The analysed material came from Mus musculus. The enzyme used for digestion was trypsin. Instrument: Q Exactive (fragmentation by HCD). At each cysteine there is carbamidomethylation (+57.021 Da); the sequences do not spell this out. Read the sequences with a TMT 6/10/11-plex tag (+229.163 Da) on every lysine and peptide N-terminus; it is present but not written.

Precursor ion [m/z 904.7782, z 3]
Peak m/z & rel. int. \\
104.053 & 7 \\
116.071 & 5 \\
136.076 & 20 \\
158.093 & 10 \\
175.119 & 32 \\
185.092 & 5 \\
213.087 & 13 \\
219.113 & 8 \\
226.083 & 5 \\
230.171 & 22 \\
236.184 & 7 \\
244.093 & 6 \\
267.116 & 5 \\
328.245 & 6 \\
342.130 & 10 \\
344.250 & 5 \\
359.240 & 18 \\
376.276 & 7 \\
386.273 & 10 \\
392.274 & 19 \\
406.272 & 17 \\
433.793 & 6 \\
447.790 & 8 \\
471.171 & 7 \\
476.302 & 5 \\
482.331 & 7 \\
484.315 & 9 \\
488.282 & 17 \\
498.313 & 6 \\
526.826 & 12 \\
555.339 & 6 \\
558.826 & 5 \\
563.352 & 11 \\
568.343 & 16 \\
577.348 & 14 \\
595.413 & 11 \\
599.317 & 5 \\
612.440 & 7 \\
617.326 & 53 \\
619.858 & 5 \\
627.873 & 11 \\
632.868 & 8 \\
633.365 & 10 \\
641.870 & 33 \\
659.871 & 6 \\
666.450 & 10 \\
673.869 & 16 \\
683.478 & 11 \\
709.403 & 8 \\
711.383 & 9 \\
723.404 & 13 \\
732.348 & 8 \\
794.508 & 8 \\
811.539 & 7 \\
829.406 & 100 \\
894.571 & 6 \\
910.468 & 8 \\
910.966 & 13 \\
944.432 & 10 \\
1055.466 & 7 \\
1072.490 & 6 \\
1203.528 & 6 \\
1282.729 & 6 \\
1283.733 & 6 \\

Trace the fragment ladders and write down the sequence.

The 3+ precursor at m/z 904.7782 corresponds to a neutral mass of 2711.313 Da.

y ladder, read from the C-terminal end, beginning with water plus a proton (19.018):
y1 175.119: +156.101 = R
y3 359.240: +184.121 = a gap that could be A + L/I
y4 488.282: +129.042 = E
y5 617.326: +129.044 = E
y6 732.348: +115.022 = D
y7 829.406: +97.058 = P
y8 944.432: +115.026 = D
y9 1072.490: +128.058 = Q
y10 1203.528: +131.038 = M
Remainder from the last y ion to MH+: 1508.79 = an unassigned stretch

b ladder, starting at 1.007 for a proton, read from the N-terminus:
b1 386.273: +385.266 = R with the terminal +229.16
b3 612.440: +226.167 = maybe L/I + L/I
b4 683.478: +71.038 = A
b5 811.539: +128.061 = Q

Between the cleavages of b 811.539 and y 1203.528, by the precursor mass: 698.26 = an unassigned stretch

What the steps support is R{226.167}AQ{698.26}MQDPDEE{184.121}R; they leave the rest open.

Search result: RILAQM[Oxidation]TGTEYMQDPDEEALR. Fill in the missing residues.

226.167 = IL (calculated 226.168)
698.26 = M[Oxidation]TGTEY (calculated 698.258)
184.121 = AL (calculated 184.121)
The whole peptide comes to 2711.310 Da, against 2711.313 measured.

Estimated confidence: almost certain
Labelled peaks: 829.406 y7; 617.326 y5; 175.119 y1; 230.171 whole tag; 136.076 immonium Y; 359.240 y3; 406.272 b5++; 488.282 y4; 673.869 b10++; 213.087 internal DP; 595.413 b3-NH3; 683.478 b4; 386.273 b1; 944.432 y8; 342.130 internal PDE; 666.450 b4-NH3; 158.093 y1-NH3; 794.508 b5-NH3; 732.348 y6; 1055.466 y9-NH3; 104.053 immonium M; 811.539 b5; 482.331 b2-NH3; 471.171 internal PDEE; 612.440 b3; 1203.528 y10; 1283.733 b10-CH4SO 13C; 1282.729 b10-CH4SO; 894.571 b6-CH4SO; 244.093 internal QD; 1072.490 y9; 599.317 y5-H2O; 558.826 b8++; 185.092 internal DP-CO